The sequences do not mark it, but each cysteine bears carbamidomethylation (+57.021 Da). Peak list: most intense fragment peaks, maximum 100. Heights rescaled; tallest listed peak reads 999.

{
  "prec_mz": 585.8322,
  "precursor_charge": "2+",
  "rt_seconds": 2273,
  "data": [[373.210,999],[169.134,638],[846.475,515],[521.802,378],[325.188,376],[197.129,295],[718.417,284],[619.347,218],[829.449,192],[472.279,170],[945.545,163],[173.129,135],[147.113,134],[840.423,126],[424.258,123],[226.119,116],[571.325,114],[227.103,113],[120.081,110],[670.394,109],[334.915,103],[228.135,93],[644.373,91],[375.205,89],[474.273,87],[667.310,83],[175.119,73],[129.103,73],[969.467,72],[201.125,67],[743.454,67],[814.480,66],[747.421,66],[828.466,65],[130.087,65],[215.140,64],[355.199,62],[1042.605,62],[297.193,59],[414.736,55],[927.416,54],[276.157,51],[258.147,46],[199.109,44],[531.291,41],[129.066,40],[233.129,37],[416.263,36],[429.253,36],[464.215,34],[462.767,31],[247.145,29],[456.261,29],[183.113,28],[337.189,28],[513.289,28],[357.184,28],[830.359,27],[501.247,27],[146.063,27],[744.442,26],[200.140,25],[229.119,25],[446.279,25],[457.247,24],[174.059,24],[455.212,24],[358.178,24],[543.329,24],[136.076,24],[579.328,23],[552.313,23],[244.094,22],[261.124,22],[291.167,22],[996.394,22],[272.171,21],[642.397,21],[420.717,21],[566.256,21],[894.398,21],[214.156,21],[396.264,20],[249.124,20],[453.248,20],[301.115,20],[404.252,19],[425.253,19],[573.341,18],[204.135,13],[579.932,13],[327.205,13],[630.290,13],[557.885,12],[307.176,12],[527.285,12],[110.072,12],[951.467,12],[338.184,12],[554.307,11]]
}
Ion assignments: 120.081 imm. F; 129.066 b2+; 129.103 y1-H2O+; 130.087 y1-NH3+; 147.113 y1+; 169.134 int PV-CO; 197.129 int PV; 199.109 int PE-CO; 200.140 int VQ-CO; 226.119 b3+; 227.103 int PE; 228.135 int VQ; 247.145 int VF; 258.147 y2-H2O+; 276.157 y2+; 297.193 a4+; 307.176 b4-H2O+; 325.188 b4+; 327.205 int VQV; 355.199 y3-H2O+; 373.210 y3+; 375.205 int QVF; 414.736 y7-H2O++; 424.258 int PVQV; 425.253 a5+; 453.248 b5+; 472.279 y4+; 474.273 int VQVF; 513.289 y9-NH3++; 521.802 y9++; 552.313 b6+; 571.325 int PVQVF; 619.347 y5+; 670.394 int PVQVFV; 718.417 y6+; 828.466 y7-H2O+; 829.449 y7-NH3+; 846.475 y7+; 945.545 y8+; 1042.605 y9+
Top candidate: GAPVQVFVPEK
Confidence: 0.99
Modifications: none
Calculated monoisotopic mass: 1169.6445 Da
Backbone bonds with an ion: 9 of 10
Source protein: Innate immunity activator protein (INAVA, Q3KP66)
Residues: 646-656
Protein's organism: Homo sapiens
Measured neutral mass: 1169.650 Da
Order not fixed by the main ion series: G1-A2

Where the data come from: Sample origin: Homo sapiens. Precursor fragmentation: HCD.